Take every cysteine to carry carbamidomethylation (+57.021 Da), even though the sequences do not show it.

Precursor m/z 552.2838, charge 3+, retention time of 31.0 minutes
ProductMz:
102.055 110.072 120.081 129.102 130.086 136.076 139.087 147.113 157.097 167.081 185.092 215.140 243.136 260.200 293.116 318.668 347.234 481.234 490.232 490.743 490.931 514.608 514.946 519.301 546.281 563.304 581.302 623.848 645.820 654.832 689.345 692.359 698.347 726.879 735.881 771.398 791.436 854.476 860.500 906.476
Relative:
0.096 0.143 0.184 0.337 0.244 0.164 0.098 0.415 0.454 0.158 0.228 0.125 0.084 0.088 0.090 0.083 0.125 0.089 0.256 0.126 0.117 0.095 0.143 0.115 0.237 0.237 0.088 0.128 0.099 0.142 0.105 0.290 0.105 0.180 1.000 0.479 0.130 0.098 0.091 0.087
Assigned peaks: 102.055 -> Imm-E, 110.072 -> Imm-H, 129.102 -> y(1)-H2O, 130.086 -> y(1)-NH3, 147.113 -> y(1), 157.097 -> a(2), 167.081 -> b(2)-H2O, 185.092 -> b(2), 260.200 -> y(2), 318.668 -> b(6)++, 490.232 -> b(9)++, 546.281 -> precursor-H2O+++, 563.304 -> y(5), 692.359 -> y(12)++, 726.879 -> y(13)-H2O++, 735.881 -> y(13)++, 771.398 -> y(14)++
Peptide candidates: {"(+42.01)-AASHRALDDISESIK": 0.99}
Modified residues: acetylation on the N-terminus
Error: -1.6 ppm
Intensity explained: 65%
Backbone bonds with an ion: 8 of 14
Protein match: Oligoribonuclease, mitochondrial (REXO2, Q9Y3B8)
Stretches of unproven order: H4-A6, L7-D9, S11-S13

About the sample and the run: Origin (species): Homo sapiens. Enzyme used for proteolysis: trypsin. These are HCD spectra.